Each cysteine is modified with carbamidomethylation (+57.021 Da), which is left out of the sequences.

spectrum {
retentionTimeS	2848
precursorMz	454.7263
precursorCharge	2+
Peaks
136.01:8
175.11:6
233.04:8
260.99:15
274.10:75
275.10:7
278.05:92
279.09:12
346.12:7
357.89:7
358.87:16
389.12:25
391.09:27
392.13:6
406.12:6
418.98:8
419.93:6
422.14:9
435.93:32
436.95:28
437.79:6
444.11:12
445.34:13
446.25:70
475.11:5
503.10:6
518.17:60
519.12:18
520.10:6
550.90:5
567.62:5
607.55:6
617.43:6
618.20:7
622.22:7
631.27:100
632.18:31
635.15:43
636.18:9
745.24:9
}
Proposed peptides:
* YNIEDVR [near certain, 99%]
Modifications: none; Formula: C39H61N11O14; Precursor error: -2.1 ppm; Share of listed intensity explained: 64%; Bond coverage: 6 of 6; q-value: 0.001; Stretches of unproven order: none
Peak labels: 175.11: y1, 260.99: b2-NH3, 274.10: y2, 278.05: b2, 389.12: y3, 391.09: b3, 392.13: b3 isotope, 503.10: b4-NH3, 518.17: y4, 519.12: y4 isotope, 618.20: b5-NH3, 631.27: y5, 632.18: y5 isotope, 635.15: b5, 636.18: b5 isotope, 745.24: y6

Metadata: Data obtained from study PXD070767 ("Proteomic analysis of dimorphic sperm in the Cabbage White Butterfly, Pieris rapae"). Source organism: Pieris rapae rapae. Sample conditions: health: wild-caught adult male. Protein digestion was performed with trypsin. Data were collected with CID fragmentation on Orbitrap Fusion Lumos. MS2 resolution: low (0.5 m/z tolerance).